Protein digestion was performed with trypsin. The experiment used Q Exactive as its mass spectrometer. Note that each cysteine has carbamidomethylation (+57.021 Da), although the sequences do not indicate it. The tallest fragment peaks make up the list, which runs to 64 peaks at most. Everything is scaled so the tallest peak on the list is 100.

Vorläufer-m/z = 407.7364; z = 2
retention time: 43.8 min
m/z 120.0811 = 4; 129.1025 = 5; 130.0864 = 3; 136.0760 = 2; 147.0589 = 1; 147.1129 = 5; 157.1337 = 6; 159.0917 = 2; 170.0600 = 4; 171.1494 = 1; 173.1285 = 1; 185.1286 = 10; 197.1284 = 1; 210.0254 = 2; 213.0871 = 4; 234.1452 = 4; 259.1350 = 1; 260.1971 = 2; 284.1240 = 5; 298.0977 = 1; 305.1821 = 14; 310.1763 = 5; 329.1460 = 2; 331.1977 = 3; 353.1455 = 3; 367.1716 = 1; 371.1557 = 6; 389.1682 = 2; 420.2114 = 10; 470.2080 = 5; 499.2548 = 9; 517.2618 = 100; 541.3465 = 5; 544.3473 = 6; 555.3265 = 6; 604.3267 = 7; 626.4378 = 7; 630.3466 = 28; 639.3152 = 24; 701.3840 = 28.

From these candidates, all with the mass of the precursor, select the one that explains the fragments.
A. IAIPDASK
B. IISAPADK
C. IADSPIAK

Candidate A, IAIPDASK. In terms of matched b and y ions, the counts are 9 for A, 2 for B and 4 for C.

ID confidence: secure
Peak assignments: [(129.1025, "y1-H2O"), (130.0864, "y1-NH3"), (147.1129, "y1"), (157.1337, "a2"), (185.1286, "b2"), (213.0871, "PD internal"), (234.1452, "y2"), (259.1350, "y5^2"), (284.1240, "PDA internal"), (305.1821, "y3"), (371.1557, "PDAS internal"), (420.2114, "y4"), (499.2548, "y5-H2O"), (517.2618, "y5"), (630.3466, "y6"), (701.3840, "y7")]